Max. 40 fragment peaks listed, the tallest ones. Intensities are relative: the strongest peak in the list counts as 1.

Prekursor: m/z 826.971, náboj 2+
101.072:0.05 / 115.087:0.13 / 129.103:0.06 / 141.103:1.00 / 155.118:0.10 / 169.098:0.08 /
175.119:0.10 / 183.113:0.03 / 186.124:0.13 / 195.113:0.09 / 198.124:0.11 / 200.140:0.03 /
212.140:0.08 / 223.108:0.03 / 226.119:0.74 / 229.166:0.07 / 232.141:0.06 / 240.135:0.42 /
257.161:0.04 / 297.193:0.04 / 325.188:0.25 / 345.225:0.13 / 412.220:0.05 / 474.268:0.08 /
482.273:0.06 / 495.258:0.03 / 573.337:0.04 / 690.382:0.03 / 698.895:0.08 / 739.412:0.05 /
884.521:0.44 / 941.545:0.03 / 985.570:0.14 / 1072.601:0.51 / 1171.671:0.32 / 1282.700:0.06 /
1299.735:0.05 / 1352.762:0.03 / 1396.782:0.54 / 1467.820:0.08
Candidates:
1) (+57.02)-KAPQVSTPTLVEIGR (likely, 75%)
2) K(+57.02)APQVSTPTLVEIGR (long shot, 15%)
Organism: Equus caballus; Neutral mass: 1651.927 Da
Labelled peaks (top candidate):
101.072	imm. Q
141.103	internal AP-28
169.098	internal AP
175.119	y1
186.124	b1
198.124	internal PQ-28
226.119	internal PQ
229.166	a2
232.141	y2
240.135	b2-17
257.161	b2
325.188	internal PQV
345.225	y3
412.220	internal PQVS
474.268	y4
482.273	b4
573.337	y5
690.382	y13-17^2
698.895	y13^2
884.521	y8
985.570	y9
1072.601	y10
1171.671	y11
1282.700	y12-17
1299.735	y12
1396.782	y13
1467.820	y14

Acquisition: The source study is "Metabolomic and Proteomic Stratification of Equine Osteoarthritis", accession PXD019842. The sample comes from Equus caballus. The sample: material: synovial fluid; extract: native (no depletion). Cleavage enzyme: trypsin. Mass spectrometer used: Q Exactive.